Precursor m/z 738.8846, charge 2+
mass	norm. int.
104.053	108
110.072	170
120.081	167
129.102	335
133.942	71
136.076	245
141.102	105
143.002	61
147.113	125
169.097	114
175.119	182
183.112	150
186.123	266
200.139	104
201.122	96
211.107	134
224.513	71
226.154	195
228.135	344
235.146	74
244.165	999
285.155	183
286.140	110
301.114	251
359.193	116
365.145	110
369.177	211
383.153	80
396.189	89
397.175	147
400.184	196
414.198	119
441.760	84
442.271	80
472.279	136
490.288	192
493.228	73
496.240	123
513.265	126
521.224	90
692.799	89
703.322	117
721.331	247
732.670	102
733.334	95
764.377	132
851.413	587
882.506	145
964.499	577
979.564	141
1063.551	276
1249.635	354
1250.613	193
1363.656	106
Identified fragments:
y1: 147.113
y2: 244.165
y3: 359.193
y4: 472.279
y6: 764.377
y7: 851.413
y8: 964.499
y9: 1063.551
y11: 1249.635
y12: 1363.656
b2: 228.135
b3: 285.155
b4: 414.198
b5: 513.265
y1-H2O: 129.102
y2-H2O: 226.154
b2-NH3: 211.107
b4-H2O: 396.189
b4-NH3: 397.175
b5-NH3: 496.240
a2: 200.139
int(LS-H2O): 183.112
int(LS): 201.122
int(GEV): 286.140
int(NGE): 301.114
int(NGEV): 400.184
int(LSYE): 493.228
int(YELD): 521.224
imm(Y): 136.076
What it could be:
- INGEVLSYELDPK 99%
Mods: none | Precursor error: +2.6 ppm | Bond coverage: 11 of 12 | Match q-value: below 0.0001 | From protein: HTH cro/C1-type domain-containing protein (BATR1942_06255, A0ABM5LWZ9) | Protein positions: 275-287 | Species: Bacillus atrophaeus

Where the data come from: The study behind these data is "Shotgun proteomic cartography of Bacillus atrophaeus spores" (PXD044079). This sample is of Bacillus atrophaeus ATCC 9372 origin. Shotgun proteomics was used to catalogue the proteome of Bacillus atrophaeus spores, a biological indicator used to test decontamination procedures. Four spore protein samples were analysed. Recorded for this sample: strain: ATCC 9372; material: spores; extract: SDS-PAGE single band, trypsin digest. The protein sample was treated with trypsin for digestion. The experiment used Q Exactive HF as its mass spectrometer.